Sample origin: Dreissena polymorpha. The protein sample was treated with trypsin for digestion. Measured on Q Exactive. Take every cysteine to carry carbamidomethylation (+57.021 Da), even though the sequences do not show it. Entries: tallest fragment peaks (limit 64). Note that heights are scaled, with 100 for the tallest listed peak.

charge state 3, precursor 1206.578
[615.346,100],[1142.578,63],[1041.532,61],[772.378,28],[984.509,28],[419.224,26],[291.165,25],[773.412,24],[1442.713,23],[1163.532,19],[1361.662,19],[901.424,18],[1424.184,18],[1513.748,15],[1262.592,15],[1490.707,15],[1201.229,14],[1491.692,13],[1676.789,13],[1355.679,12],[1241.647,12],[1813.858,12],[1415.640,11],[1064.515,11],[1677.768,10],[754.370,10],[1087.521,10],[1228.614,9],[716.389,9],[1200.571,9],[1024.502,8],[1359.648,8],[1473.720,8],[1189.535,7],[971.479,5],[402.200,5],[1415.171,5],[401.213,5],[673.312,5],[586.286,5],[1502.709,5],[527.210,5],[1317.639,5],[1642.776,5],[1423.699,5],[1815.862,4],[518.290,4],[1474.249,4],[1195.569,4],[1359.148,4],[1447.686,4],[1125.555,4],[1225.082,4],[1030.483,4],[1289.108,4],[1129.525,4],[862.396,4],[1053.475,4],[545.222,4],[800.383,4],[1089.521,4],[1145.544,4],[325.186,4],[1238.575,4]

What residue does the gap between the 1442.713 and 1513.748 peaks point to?
The residue mass of alanine (A) is 71.037, which matches the gap of 71.035.

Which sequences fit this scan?
SVGDGEKVEFDVVEGEKGNEASNVTGPNGTPVQGSK, confident

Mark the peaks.
291.17 (y_3+); 325.19 (int. PVQ); 401.21 (y_4-H2O+); 402.20 (y_4-NH3+); 419.22 (y_4+); 518.29 (y_5+); 527.21 (b_6-H2O+); 545.22 (b_6+); 615.35 (y_6+); 673.31 (b_7+); 716.39 (y_7+); 754.37 (b_8-H2O+); 772.38 (b_8+); 773.41 (y_8+); 901.42 (b_9+); 971.48 (y_20++); 984.51 (y_10+); 1024.50 (y_11-NH3+); 1030.48 (b_10-H2O+); 1041.53 (y_11+); 1064.52 (y_22++); 1125.56 (y_12-NH3+); 1142.58 (y_12+); 1163.53 (b_11+); 1200.57 (p-H2O+++); 1238.58 (b_24++); 1241.65 (y_13+); 1262.59 (b_12+); 1289.11 (b_25++); 1355.68 (y_14+); 1359.15 (y_27++); 1359.65 (y_27++ 13C); 1361.66 (b_13+); 1415.17 (y_28-NH3++); 1423.70 (y_28++); 1442.71 (y_15+); 1490.71 (b_14+); 1513.75 (y_16+); 1642.78 (y_17+); 1676.79 (b_16+); 1813.86 (y_19+)

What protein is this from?
CSD domain-containing protein (DPMN_129478, A0A9D4K0K4), residues 66 to 101.

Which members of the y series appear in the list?
y3, y4, y5, y6, y7, y8, y10, y11, y12, y13, y14, y15, y16, y17, y19, y20, y22, y27 and y28.